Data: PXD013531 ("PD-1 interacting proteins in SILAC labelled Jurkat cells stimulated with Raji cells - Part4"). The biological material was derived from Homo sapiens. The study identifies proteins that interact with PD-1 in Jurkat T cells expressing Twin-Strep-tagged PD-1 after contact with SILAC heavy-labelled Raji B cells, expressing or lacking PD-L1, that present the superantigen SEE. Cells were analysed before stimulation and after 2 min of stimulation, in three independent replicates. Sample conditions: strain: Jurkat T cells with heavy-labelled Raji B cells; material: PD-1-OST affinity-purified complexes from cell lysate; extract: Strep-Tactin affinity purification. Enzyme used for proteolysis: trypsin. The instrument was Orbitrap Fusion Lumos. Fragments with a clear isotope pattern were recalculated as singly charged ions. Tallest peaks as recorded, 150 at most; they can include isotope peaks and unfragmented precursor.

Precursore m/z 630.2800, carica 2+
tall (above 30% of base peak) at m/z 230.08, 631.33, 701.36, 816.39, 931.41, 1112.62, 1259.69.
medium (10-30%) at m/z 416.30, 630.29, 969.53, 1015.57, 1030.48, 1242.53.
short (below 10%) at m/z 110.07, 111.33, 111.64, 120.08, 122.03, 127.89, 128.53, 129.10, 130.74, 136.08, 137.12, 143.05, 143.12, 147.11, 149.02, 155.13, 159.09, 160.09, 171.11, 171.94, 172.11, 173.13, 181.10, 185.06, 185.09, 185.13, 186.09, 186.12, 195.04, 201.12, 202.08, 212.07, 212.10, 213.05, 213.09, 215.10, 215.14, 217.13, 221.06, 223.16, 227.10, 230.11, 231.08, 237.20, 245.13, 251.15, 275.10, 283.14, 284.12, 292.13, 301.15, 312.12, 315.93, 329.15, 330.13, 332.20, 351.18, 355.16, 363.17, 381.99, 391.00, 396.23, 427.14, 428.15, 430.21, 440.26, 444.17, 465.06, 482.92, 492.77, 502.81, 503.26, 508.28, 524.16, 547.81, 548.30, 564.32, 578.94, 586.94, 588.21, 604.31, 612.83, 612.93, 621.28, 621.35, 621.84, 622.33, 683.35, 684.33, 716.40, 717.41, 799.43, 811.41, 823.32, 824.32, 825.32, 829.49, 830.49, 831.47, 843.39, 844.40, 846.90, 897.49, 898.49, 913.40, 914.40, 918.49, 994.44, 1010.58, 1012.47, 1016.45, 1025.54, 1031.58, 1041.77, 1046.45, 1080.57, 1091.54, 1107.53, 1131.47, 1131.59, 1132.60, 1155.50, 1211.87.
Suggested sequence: DNVDDPTGNFR(+10) (high)
Calculated monoisotopic mass: 1258.5454 Da
Intensity explained: 42%
Cleavages seen: 8 of 10
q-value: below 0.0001
Neutral mass: 1258.545 Da
Peak identities: 120.08 -> Imm-F, 185.09 -> int. DP-CO, 185.13 -> y1, 202.08 -> a2, 212.07 -> b2-H2O, 213.05 -> b2-NH3, 213.09 -> int. DP, 215.10 -> int. VD, 230.08 -> b2, 231.08 -> b2 13C, 301.15 -> a3, 312.12 -> b3-NH3, 329.15 -> b3, 330.13 -> int. VDD, 332.20 -> y2, 351.18 -> y6 2+, 427.14 -> b4-NH3, 444.17 -> b4, 503.26 -> y4, 604.31 -> y5, 683.35 -> y6-H2O, 684.33 -> y6-NH3, 701.36 -> y6, 816.39 -> y7, 913.40 -> y8-H2O, 914.40 -> y8-NH3, 931.41 -> y8, 1012.47 -> y9-H2O, 1030.48 -> y9